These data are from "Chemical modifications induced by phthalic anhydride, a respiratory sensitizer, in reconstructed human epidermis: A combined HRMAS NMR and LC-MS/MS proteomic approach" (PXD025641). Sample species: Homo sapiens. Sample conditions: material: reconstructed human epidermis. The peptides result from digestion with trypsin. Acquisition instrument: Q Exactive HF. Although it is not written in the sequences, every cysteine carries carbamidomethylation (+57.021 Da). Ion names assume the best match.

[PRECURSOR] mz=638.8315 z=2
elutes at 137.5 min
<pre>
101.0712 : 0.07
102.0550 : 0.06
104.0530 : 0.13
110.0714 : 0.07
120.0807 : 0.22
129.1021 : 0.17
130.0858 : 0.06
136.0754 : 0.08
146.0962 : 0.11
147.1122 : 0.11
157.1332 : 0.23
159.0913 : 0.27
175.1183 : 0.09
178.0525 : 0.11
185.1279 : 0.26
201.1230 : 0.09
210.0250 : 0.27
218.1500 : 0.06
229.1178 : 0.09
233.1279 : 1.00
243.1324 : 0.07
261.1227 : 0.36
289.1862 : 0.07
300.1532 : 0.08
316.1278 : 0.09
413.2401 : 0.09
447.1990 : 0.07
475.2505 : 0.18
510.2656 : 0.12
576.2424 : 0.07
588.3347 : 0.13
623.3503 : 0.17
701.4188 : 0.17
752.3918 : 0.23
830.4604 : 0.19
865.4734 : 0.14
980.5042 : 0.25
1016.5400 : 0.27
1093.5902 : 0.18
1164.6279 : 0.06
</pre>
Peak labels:
- y1, 147.1122
- y2, 218.1500
- y3, 289.1862
- y5, 475.2505
- y6, 588.3347
- y7, 701.4188
- y8, 830.4604
- y9, 1016.5400
- b2, 261.1227
- b3, 447.1990
- b4, 576.2424
- y1-H2O, 129.1021
- y1-NH3, 130.0858
- y2-NH3, 201.1230
- a2, 233.1279
- internal-EL, 243.1324
- internal-IGE, 300.1532
- internal-WE, 316.1278
- internal-ELIG, 413.2401
- imm. E, 102.0550
- imm. F, 120.0807
- imm. W, 159.0913
Top hit: (+26.02)-SFWELIGEAAK (confidence 80%)